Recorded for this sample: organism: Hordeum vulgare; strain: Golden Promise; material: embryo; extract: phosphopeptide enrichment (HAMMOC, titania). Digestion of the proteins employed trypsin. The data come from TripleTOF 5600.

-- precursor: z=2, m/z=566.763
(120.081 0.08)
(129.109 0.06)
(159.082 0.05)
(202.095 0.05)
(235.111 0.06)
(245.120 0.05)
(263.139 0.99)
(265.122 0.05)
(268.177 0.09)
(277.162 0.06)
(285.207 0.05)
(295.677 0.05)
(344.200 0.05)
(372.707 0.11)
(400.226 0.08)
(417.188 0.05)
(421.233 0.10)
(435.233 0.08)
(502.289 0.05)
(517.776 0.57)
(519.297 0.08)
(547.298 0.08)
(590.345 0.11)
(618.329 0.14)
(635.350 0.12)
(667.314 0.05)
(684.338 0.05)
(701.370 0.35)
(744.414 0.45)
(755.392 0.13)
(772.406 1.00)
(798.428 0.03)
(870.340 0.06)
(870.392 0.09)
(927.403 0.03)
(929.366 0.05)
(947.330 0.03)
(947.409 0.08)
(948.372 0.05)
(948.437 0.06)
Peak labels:
263.139 → y(2) +PF
285.207 → b(2) +KR
400.226 → b(3) +D
547.298 → b(4) +F
618.329 → b(5) +A
870.392 → b(7) +T[Phospho]A
268.177 → b(2)-NH3
701.370 → b(6)-H3PO4
772.406 → b(7)-H3PO4
435.233 → b(8)-H3PO4^2+
590.345 → a(5)
517.776 → prec-H3PO4^2+
120.081 → imm(F)
Putative IDs:
1) KRDFAT[Phospho]APF: high
PTMs: phosphorylation on T6
Elemental formula: C49H74N13O16P
Monoisotopic mass: 1131.5114 Da